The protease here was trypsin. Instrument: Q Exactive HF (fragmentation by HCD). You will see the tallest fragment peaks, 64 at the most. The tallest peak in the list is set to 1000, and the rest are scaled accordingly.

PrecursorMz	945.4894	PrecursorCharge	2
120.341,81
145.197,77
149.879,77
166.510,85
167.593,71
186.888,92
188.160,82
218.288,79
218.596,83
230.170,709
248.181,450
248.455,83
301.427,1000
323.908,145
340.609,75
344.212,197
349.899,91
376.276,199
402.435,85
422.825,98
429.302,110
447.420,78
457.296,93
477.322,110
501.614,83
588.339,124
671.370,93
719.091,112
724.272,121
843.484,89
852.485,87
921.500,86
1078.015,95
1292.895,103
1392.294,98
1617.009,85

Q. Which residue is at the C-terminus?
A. It is lysine (K).

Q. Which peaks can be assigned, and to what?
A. 376.276 = y(1) +K(+229.16), 477.322 = y(2) +T, 921.500 = y(6), 344.212 = b(1) +(+229.16)-N, 457.296 = b(2) +I, 588.339 = b(3) +M, 671.370 = b(4)-CH4SO, 429.302 = a(2), 230.170 = cleaved tag

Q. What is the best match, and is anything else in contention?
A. (+229.16)-NIMM(+15.99)YAC(+57.02)VNATK(+229.16) - 98%

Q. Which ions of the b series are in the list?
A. b1, b2 and b3.